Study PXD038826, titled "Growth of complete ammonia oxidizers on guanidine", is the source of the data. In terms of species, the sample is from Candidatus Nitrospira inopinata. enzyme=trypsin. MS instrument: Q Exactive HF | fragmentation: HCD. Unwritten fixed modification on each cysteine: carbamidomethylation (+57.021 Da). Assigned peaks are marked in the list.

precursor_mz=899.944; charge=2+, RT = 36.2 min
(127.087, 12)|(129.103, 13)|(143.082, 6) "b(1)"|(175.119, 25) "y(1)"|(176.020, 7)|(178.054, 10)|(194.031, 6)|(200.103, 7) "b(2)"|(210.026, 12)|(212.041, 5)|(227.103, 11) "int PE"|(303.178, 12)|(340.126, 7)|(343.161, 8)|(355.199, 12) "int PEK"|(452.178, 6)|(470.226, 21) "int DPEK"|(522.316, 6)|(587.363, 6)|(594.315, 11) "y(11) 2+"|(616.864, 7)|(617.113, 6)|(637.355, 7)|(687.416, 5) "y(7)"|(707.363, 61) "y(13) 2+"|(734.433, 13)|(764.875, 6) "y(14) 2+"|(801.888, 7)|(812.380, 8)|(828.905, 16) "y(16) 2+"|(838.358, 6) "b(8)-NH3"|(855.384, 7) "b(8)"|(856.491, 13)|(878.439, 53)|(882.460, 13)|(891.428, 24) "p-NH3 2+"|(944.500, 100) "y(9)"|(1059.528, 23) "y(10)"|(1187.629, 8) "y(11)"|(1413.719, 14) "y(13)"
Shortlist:
- [Carbamyl]-VGADPEKDPCGASAILR 0.80